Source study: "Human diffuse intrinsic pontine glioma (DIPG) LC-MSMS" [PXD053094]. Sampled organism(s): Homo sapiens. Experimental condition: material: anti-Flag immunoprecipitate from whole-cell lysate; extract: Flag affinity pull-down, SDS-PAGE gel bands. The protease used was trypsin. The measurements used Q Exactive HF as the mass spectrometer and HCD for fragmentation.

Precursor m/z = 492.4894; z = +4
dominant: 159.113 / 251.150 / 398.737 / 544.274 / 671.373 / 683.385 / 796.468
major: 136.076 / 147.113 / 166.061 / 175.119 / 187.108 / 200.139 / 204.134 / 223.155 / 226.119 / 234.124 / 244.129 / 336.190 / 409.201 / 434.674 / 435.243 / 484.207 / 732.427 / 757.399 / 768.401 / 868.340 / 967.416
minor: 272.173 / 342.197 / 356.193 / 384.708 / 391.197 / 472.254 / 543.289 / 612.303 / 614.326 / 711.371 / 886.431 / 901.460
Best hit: KGHEEN[Deamidated]GDVVTEPQVAEK
Match confidence: leaning, 75%
Measured neutral mass: 1965.928 Da
Ion assignments: y1 147.113, y6++ 336.190, b8++ 434.674, b9++ 484.207, y6 671.373, b8 868.340, y8 901.460, b9 967.416